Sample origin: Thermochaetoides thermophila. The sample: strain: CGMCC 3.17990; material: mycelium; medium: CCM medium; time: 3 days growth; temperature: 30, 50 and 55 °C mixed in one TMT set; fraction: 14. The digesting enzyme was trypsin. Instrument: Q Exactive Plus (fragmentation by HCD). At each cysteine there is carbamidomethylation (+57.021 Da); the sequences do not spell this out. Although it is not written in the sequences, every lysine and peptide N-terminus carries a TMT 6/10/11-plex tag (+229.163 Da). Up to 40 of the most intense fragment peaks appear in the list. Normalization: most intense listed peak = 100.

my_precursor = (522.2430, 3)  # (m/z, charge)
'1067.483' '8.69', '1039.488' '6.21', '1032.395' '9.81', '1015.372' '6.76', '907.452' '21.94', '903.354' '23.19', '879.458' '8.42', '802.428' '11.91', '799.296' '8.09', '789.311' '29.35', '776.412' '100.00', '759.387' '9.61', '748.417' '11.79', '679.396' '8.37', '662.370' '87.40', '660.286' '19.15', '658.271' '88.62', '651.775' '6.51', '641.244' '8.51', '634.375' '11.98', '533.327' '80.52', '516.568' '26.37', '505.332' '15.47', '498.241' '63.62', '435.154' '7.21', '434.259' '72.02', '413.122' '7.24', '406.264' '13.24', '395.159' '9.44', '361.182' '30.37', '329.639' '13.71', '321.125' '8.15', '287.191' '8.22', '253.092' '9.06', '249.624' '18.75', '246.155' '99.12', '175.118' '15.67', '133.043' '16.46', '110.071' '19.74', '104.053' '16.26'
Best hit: GFVENMCHDAR - 99%
PTMs: only the fixed ones
Precursor error: -3.4 ppm
Share of listed intensity explained: 97%
Backbone bonds with an ion: 10 of 10
Organism: Chaetomium thermophilum
Stretches of unproven order: none
Assignments:
175.118 → y1+ +R
246.155 → y2+ +A
361.182 → y3+ +D
498.241 → y4+ +H
249.624 → y4++
658.271 → y5+ +C
329.639 → y5++
789.311 → y6+ +M
395.159 → y6++
903.354 → y7+ +N
1032.395 → y8+ +E
287.191 → b1+ +G
434.259 → b2+ +F
533.327 → b3+ +V
662.370 → b4+ +E
776.412 → b5+ +N
907.452 → b6+ +M
1067.483 → b7+ +C
660.286 → b9++ +HD
641.244 → y5-NH3+
321.125 → y5-NH3++
1015.372 → y8-NH3+
759.387 → b5-NH3+
651.775 → b9-NH3++
406.264 → a2+
505.332 → a3+
634.375 → a4+
748.417 → a5+
879.458 → a6+
1039.488 → a7+
516.568 → parent-NH3+++
253.092 → int. HD
413.122 → int. CHD
104.053 → immonium M
110.071 → immonium H
133.043 → immonium C(cam)